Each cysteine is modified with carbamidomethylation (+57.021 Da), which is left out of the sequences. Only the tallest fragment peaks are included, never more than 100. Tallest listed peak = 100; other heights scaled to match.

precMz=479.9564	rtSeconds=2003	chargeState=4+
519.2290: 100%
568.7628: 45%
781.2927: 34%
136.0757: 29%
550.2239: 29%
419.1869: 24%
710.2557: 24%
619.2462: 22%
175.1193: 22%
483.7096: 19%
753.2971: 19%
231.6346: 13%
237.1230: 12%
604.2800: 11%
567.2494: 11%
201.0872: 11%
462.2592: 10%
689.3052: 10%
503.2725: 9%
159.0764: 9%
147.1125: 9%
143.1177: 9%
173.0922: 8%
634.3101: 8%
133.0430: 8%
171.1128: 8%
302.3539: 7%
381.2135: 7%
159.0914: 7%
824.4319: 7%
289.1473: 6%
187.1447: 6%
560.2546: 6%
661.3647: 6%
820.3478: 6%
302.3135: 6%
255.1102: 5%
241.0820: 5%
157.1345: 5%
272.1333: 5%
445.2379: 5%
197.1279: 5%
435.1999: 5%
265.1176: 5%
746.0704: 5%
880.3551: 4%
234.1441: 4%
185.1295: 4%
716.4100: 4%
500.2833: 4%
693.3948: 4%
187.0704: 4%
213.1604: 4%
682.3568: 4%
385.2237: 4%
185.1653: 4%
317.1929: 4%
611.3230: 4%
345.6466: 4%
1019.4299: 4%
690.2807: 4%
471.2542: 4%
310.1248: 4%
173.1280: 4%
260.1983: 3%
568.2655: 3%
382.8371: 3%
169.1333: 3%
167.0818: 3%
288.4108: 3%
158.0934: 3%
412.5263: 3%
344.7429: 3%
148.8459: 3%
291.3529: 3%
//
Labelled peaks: 175.1193 (y1 +R) | 462.2592 (y3 +MR) | 231.6346 (y3(2+)) | 289.1473 (y4(2+) +D) | 419.1869 (y6(2+) +ME) | 483.7096 (y7(2+) +E) | 519.2290 (y8(2+) +A) | 568.7628 (y9(2+) +V) | 604.2800 (y10(2+) +A) | 272.1333 (b2 +DR) | 435.1999 (b3 +Y) | 550.2239 (b4 +D) | 710.2557 (b5 +C) | 781.2927 (b6 +A) | 880.3551 (b7 +V) | 158.0934 (y1-17) | 445.2379 (y3-17) | 560.2546 (y4-17) | 689.3052 (y5-17) | 820.3478 (y6-17) | 1019.4299 (y8-18) | 255.1102 (b2-17) | 753.2971 (a6) | 143.1177 (internal-AV-28) | 171.1128 (internal-AV) | 173.0922 (internal-AE-28) | 201.0872 (internal-AE) | 133.0430 (imm C(cam)) | 136.0757 (imm Y)
Shortlist:
1. DRYDCAVAEMEDMRR (confident, 99%)
Elemental formula: C75H121N25O28S3; Explained intensity: 66%; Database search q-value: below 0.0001

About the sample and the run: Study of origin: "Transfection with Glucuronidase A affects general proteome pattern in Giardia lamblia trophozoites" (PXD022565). Taxon: Giardia duodenalis assemblage B. Trophozoite pellets lysed in 8 M urea, reduced, alkylated, acetone precipitated, trypsin digested; 500 ng injected in triplicate on EASY-nLC 1000 C18 60 min gradient, Q Exactive HF, top-15 data-dependent acquisition. Recorded for this sample: strain: WBC6; material: trophozoites; genotype: wild type (untransfected); medium: modified TYI-S-33. Protease for the digest: trypsin. Which instrument and fragmentation? Q Exactive HF and HCD.